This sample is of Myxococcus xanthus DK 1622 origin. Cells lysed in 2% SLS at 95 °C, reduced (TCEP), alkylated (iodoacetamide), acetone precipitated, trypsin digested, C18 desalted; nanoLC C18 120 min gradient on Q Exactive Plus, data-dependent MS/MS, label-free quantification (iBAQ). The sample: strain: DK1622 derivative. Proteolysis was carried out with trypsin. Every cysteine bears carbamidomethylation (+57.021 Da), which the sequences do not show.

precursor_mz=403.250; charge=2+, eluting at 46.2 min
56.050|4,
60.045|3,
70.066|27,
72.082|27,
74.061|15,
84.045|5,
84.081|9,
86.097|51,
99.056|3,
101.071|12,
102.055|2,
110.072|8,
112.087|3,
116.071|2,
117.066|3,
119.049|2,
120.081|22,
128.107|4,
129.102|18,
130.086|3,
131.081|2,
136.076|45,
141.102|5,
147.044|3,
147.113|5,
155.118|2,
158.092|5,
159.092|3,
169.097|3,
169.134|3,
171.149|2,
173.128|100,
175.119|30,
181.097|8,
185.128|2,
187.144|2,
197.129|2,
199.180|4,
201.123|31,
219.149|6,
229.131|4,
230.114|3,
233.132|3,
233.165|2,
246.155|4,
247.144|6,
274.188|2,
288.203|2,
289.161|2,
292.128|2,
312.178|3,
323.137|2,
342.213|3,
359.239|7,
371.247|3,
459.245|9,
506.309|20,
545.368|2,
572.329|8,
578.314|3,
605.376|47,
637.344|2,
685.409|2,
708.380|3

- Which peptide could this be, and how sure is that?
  {"TVVFLAR": "very high, 99%"}

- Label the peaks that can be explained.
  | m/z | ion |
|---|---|
| 173.128 | a2 |
| 86.097 | imm(L/I) |
| 605.376 | y5 |
| 201.123 | b2 |
| 175.119 | y1 |
| 72.082 | imm(V) |
| 120.081 | imm(F) |
| 506.309 | y4 |
| 74.061 | a1 |
| 359.239 | y3 |
| 219.149 | internal VF-CO |
| 247.144 | internal VF |
| 158.092 | y1-NH3 |
| 229.131 | y2-NH3 |
| 246.155 | y2 |
| 342.213 | y3-NH3 |
| 112.087 | imm(R-NH3) |
| 185.128 | internal LA |

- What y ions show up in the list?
  y1, y2, y3, y4 and y5.

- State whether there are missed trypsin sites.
  None were missed.

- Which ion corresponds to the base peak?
  The annotation at m/z 173.128 is a2, which stands for the first 2 residues (TV), charge 1+, minus CO.